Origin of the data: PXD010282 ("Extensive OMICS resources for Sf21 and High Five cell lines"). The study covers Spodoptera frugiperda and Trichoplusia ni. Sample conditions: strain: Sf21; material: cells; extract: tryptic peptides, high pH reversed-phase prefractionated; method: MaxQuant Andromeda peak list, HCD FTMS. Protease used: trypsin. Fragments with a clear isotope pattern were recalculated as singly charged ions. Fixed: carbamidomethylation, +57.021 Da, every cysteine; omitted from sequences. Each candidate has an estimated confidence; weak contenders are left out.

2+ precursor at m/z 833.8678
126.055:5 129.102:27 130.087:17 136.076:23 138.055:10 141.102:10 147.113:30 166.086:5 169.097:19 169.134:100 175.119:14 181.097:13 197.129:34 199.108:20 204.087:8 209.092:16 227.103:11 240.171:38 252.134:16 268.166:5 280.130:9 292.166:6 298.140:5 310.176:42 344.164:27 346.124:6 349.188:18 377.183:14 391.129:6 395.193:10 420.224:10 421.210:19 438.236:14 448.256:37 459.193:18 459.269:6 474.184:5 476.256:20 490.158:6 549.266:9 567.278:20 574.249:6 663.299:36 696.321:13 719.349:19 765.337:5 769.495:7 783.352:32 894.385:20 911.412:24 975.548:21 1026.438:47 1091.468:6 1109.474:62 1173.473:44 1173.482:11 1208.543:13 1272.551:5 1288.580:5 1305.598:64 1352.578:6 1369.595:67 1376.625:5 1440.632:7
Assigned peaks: y1-H2O (129.102), y1-NH3 (130.087), immonium Y (136.076), int PA-CO (141.102), y1 (147.113), int PA (169.097), int PV-CO (169.134), int PV (197.129), a2 (199.108), b2-H2O (209.092), b2 (227.103), int APV (268.166), b3-H2O (280.130), y2-H2O (292.166), b3 (298.140), y2 (310.176), int PVM(ox) (344.164), int SEE (346.124), b4-H2O (377.183), int M(ox)DQ (391.129), b4 (395.193), y3-H2O (420.224), y3-NH3 (421.210), y3 (438.236), int PVM(ox)D (459.193), int QSEE (474.184), b5-H2O (476.256), y4-H2O (549.266), y4 (567.278), y5 (696.321), y6-H2O (765.337), y6 (783.352), y7-NH3 (894.385), y7 (911.412), y8 (1026.438), y9-CH4SO (1109.474), y9 (1173.473), y10-CH4SO (1208.543), y10 (1272.551), y11-CH4SO (1305.598), y11-NH3 (1352.578), y11 (1369.595), y12-CH4SO (1376.625), y12 (1440.632)
Potential peptides:
1. EPAPVM(ox)DQSEEQYK, secure, 99%
Modified residues: oxidation on M6
Molecular formula: C70H107N17O28S
Precursor error: +1.1 ppm
Bonds covered: 12 of 13
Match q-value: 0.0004
Neutral mass: 1665.721 Da
Order not shown by the fragments: E1-P2